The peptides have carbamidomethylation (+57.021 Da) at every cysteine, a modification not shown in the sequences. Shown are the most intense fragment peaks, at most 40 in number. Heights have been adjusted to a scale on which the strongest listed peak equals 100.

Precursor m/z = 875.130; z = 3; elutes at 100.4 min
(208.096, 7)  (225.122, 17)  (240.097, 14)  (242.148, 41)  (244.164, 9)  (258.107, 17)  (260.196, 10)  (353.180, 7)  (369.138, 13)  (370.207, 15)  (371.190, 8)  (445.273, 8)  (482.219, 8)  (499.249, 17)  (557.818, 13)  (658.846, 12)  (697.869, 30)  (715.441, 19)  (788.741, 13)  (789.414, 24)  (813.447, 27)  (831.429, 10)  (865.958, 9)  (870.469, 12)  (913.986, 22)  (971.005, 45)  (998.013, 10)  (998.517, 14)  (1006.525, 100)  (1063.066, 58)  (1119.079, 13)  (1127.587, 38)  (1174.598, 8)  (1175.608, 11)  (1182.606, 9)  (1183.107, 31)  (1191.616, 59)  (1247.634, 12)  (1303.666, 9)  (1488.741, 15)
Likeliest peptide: IQQEIANSNPLVSDRQDLSVLQR
Conf.: 99%
Modified residues: none
Explained intensity: 77%
Cleavages seen: 11 of 22
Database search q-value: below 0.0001
From protein: Ubiquitin thioesterase (OTUB1, A0A671U744)
Taxon: Sparus aurata
Neutral mass: 2622.368 Da
Stretches of unproven order: I1-Q2, P10-V12, S13-D14, R15-D17, L18-R23
Peak annotations: 715.441 y6+, 557.818 y9++, 658.846 y11++, 813.447 y14++, 870.469 y15++, 913.986 y16++, 971.005 y17++, 1006.525 y18++, 1063.066 y19++, 1127.587 y20++, 1191.616 y21++, 242.148 b2+, 370.207 b3+, 499.249 b4+, 998.013 y18-NH3++, 1119.079 y20-NH3++, 1182.606 y21-H2O++, 1183.107 y21-NH3++, 225.122 b2-NH3+, 353.180 b3-NH3+, 482.219 b4-NH3+, 240.097 internal QE-H2O, 258.107 internal QE, 371.190 internal QEI, 998.517 y18-NH3++ isotope

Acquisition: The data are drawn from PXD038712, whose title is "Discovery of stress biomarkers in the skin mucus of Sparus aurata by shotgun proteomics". This one is from Sparus aurata. Protease: trypsin. Recorded on Q Exactive.